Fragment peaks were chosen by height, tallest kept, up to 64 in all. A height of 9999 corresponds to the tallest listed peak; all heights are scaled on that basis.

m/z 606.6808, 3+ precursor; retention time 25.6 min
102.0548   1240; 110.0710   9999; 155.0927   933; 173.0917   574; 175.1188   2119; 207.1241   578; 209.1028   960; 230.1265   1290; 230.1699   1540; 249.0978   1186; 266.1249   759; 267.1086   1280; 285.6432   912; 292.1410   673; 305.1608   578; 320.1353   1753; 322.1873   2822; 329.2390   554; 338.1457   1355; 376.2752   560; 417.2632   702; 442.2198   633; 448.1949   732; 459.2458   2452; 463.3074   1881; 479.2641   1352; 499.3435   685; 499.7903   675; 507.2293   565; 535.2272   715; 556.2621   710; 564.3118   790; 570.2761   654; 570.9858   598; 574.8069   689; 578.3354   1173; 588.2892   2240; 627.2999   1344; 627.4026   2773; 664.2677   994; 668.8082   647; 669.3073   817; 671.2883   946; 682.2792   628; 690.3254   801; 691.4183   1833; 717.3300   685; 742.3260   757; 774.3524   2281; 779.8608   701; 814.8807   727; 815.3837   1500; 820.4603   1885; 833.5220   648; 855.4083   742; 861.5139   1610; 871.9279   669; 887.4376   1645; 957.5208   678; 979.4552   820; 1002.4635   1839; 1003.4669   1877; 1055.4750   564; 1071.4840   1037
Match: [+229.1629]-VLGQPHHELDSK[+229.1629], probability 99%
Modifications: a TMT 6/10/11-plex tag on the N-terminus and a TMT 6/10/11-plex tag on K12; Molecular formula: C75[13C]8H134N20[15N]2O23; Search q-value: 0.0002; Taxon: Felis catus; Precursor neutral mass: 1817.021 Da; Order not fixed by the main ion series: L2-G3, P5-H6
Assignments: 110.0710 = imm H, 627.4026 = b(4), 820.4603 = y(5), 463.3074 = y(2), 691.4183 = y(4), 861.5139 = b(6), 230.1699 = intact tag, 479.2641 = y(6)^2, 102.0548 = imm E, 578.3354 = y(3), 564.3118 = b(8)^2, 499.3435 = b(3), 957.5208 = y(6), 499.7903 = b(7)^2, 833.5220 = a(6), 376.2752 = y(1), 329.2390 = b(1)

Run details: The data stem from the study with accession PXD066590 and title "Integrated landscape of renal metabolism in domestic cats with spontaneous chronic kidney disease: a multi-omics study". The sample derives from Felis catus. Experimental condition: material: kidney medulla. Digestion enzyme: trypsin. The mass spectrometer used for acquisition was Orbitrap Fusion Lumos.